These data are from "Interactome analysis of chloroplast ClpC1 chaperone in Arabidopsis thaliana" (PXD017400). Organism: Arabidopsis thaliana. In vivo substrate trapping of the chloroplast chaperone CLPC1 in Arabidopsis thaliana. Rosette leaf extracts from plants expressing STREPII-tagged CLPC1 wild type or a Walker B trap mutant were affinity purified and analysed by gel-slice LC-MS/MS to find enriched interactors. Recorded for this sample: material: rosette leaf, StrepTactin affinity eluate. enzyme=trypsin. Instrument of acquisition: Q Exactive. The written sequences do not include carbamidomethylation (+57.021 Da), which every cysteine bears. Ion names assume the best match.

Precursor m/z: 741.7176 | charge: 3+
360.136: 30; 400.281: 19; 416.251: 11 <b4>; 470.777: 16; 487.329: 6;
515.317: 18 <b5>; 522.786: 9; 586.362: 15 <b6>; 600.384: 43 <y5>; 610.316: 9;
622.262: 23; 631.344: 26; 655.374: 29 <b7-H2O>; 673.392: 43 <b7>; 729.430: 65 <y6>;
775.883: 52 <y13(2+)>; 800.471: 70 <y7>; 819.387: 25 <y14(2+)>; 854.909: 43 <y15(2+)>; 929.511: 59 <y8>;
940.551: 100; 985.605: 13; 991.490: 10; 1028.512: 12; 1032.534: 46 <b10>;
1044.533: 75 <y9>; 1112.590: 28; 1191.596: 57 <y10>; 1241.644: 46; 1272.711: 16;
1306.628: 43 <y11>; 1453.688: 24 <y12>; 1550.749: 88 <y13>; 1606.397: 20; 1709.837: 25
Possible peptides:
1) KTSVVASPFDFDEAESLRPK - almost certain, 99%
Modified residues: none
Backbone bonds with an ion: 12 of 19
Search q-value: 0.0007
Measured neutral mass: 2222.131 Da
Residues the ladder does not order: K1-V4, S16-K20